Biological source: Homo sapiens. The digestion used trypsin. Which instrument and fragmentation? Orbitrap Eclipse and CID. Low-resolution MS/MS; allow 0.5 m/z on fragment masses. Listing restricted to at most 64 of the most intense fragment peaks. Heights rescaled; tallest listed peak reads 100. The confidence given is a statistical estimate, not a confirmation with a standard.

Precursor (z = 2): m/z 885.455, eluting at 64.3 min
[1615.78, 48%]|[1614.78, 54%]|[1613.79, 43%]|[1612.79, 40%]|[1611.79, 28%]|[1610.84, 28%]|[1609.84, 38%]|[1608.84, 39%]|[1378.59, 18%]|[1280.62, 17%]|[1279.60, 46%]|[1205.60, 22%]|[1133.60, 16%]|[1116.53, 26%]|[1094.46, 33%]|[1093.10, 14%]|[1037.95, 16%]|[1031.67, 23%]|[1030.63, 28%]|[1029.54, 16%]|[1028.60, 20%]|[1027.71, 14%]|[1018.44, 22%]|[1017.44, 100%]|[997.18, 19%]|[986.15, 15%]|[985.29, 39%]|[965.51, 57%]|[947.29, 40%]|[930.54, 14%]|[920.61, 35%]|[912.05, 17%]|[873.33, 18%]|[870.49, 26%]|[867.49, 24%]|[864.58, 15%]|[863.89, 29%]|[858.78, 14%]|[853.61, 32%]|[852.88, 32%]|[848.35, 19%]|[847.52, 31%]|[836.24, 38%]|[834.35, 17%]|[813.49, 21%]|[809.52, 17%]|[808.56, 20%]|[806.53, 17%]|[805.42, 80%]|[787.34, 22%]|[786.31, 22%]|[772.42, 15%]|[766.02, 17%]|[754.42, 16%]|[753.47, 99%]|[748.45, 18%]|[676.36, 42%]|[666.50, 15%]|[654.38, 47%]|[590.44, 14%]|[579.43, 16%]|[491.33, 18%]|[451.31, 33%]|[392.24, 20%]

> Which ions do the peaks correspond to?
676.36 [y5] | 805.42 [y6 +E] | 920.61 [y7 +D] | 1017.44 [y8 +P] | 1116.53 [y9 +V] | 1279.60 [y10 +Y] | 1378.59 [y11 +V] | 392.24 [b1 +[+304.2071]-S] | 491.33 [b2 +V] | 654.38 [b3 +Y] | 753.47 [b4 +V] | 965.51 [b6 +PD] | 1094.46 [b7 +E] | 754.42 [b4 M+1] | 806.53 [y6 M+1] | 1018.44 [y8 M+1]

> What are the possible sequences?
{"[+304.2071]-SVYVPDEWEVSR": "99%"}

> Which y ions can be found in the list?
y5, y6, y7, y8, y9, y10 and y11.

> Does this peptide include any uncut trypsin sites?
Zero.